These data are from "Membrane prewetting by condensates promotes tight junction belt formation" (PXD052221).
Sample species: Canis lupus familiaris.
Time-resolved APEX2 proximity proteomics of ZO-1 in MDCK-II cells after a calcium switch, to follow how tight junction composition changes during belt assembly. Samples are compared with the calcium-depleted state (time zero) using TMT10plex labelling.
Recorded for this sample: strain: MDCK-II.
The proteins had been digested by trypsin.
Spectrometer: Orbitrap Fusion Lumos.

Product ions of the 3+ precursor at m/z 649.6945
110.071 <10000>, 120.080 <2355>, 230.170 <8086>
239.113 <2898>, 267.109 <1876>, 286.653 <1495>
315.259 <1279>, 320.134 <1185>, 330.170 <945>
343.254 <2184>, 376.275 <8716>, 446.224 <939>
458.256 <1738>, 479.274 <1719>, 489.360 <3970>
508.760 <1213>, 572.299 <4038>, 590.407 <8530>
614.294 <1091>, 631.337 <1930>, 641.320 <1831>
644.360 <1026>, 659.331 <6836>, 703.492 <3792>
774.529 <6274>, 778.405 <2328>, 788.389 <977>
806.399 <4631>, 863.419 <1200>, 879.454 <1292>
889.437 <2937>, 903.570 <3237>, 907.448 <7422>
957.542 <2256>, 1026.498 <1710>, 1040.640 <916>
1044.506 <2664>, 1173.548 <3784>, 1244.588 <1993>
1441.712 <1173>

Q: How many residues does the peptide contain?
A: Number of residues: 14.

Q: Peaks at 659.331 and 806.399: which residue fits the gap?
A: The gap equals 147.068 and corresponds to phenylalanine (F), which has a residue mass of 147.068.

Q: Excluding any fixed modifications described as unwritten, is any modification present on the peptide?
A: Yes, it carries a TMT 6/10/11-plex tag on the N-terminus and a TMT 6/10/11-plex tag on K14.

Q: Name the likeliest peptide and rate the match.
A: (+229.16)-GGNNSFTHEALTLK(+229.16) (high, 99%)

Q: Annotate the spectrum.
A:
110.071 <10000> H immonium, 120.080 <2355> F immonium, 230.170 <8086> cleaved tag
239.113 <2898> internal TH, 267.109 <1876> internal HE, 286.653 <1495> n/a
315.259 <1279> n/a, 320.134 <1185> n/a, 330.170 <945> n/a
343.254 <2184> n/a, 376.275 <8716> y1, 446.224 <939> n/a
458.256 <1738> b3, 479.274 <1719> n/a, 489.360 <3970> y2
508.760 <1213> n/a, 572.299 <4038> b4, 590.407 <8530> y3
614.294 <1091> n/a, 631.337 <1930> a5, 641.320 <1831> b5-H2O
644.360 <1026> n/a, 659.331 <6836> b5, 703.492 <3792> y4
774.529 <6274> y5, 778.405 <2328> a6, 788.389 <977> b6-H2O
806.399 <4631> b6, 863.419 <1200> n/a, 879.454 <1292> a7
889.437 <2937> b7-H2O, 903.570 <3237> y6, 907.448 <7422> b7
957.542 <2256> n/a, 1026.498 <1710> b8-H2O, 1040.640 <916> y7
1044.506 <2664> b8, 1173.548 <3784> b9, 1244.588 <1993> b10
1441.712 <1173> n/a

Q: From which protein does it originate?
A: Signal recognition particle receptor subunit alpha (SRPRA, P06625), residues 42 to 55.

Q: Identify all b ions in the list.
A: b3, b4, b5, b6, b7, b8, b9 and b10.

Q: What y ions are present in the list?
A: y1, y2, y3, y4, y5, y6 and y7.

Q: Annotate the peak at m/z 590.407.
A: The signal at m/z 590.407 is annotated y3: the last 3 residues (TLK), charge 1+.